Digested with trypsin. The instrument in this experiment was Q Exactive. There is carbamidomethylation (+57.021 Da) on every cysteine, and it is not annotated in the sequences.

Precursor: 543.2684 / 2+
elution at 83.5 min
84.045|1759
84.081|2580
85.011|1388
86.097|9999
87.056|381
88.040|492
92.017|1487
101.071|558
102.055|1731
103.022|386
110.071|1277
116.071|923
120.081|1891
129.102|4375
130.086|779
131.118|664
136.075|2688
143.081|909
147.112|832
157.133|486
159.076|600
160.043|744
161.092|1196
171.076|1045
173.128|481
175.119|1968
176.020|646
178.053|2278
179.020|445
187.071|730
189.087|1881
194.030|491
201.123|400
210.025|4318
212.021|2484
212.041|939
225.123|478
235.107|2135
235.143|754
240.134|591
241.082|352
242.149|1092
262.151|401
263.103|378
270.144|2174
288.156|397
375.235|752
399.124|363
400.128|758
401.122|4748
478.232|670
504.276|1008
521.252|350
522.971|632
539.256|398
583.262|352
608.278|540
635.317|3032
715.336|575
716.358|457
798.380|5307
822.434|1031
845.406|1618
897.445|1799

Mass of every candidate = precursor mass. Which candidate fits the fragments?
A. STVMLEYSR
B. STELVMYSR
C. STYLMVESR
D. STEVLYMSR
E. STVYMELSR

Pick E, STVYMELSR.

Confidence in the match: 99%
Annotation: 84.045 E-18 immonium | 86.097 L/I immonium | 102.055 E immonium | 136.075 Y immonium | 161.092 a2 | 171.076 b2-18 | 175.119 y1 | 189.087 b2 | 262.151 y2 | 270.144 b3-18 | 288.156 b3 | 375.235 y3 | 504.276 y4 | 635.317 y5 | 798.380 y6 | 897.445 y7